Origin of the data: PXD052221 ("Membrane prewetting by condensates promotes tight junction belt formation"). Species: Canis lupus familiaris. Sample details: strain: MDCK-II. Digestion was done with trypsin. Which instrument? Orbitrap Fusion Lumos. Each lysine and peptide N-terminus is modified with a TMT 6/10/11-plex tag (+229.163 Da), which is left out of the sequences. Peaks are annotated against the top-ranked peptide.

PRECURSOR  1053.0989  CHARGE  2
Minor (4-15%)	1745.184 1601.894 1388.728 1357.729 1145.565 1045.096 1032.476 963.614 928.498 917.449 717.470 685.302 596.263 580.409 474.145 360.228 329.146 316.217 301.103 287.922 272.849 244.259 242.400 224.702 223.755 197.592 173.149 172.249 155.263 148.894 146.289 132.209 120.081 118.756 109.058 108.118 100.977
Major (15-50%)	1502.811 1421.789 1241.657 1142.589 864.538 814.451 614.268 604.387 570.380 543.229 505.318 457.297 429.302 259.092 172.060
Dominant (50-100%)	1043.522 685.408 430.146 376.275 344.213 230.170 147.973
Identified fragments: 376.275 = y1 +K | 505.318 = y2 +E | 604.387 = y3 +V | 717.470 = y4 +I | 864.538 = y5 +F | 963.614 = y6 +V | 344.213 = b1 +N | 457.297 = b2 +I | 570.380 = b3 +L | 685.408 = b4 +D | 814.451 = b5 +E | 928.498 = b6 +N | 1043.522 = b7 +D | 1142.589 = b8 +V | 1241.657 = b9 +V | 1388.728 = b10 +F | 316.217 = a1 | 429.302 = a2 | 329.146 = NDV internal | 360.228 = VFI internal | 474.145 = DEND internal | 120.081 = imm F | 230.170 = intact tag
Assignment: NILDENDVVFIVEK (prob. 0.99)
Chemical formula: C90[13C]8H159N19[15N]2O29
Monoisotopic mass: 2104.1822 Da
Mass error: +0.5 ppm
Bond coverage: 13 of 13
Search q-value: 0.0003
Neutral mass: 2104.183 Da